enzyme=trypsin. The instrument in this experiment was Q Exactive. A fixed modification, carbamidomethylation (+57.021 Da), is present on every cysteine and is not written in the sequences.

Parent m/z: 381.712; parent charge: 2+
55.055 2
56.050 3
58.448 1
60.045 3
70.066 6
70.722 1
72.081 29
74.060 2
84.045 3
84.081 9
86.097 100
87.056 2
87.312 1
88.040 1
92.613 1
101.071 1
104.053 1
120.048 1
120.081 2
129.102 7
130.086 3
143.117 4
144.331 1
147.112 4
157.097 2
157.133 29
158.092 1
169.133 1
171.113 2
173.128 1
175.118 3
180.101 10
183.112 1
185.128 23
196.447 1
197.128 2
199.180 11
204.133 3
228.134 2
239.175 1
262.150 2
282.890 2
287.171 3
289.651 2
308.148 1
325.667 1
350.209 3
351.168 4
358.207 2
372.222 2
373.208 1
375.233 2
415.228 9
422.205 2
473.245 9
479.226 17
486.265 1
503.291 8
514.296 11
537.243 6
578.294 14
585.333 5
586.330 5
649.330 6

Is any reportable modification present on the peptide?
Yep: oxidation on M6.

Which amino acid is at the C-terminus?
That is lysine (K).

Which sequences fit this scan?
LAVGAM[Oxidation]GK (almost certain)

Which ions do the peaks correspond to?
72.081 immonium V | 84.081 immonium K-17 | 86.097 immonium L/I | 104.053 immonium M | 129.102 y1-18 | 130.086 y1-17 | 143.117 AV-28 internal | 147.112 y1 | 157.097 VG internal | 157.133 a2 | 171.113 AV internal | 185.128 b2 | 204.133 y2 | 228.134 AVG internal | 287.171 y3-64 | 289.651 y6^2+ | 351.168 y3 | 358.207 y4-64 | 415.228 y5-64 | 422.205 y4 | 479.226 y5 | 514.296 y6-64 | 578.294 y6 | 585.333 y7-64 | 649.330 y7

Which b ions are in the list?
b2.

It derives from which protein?
3-hydroxyacyl-CoA dehydrogenase type-2 (HSD17B10, A0A671VGZ6), residues 130 to 137.

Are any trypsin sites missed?
Zero.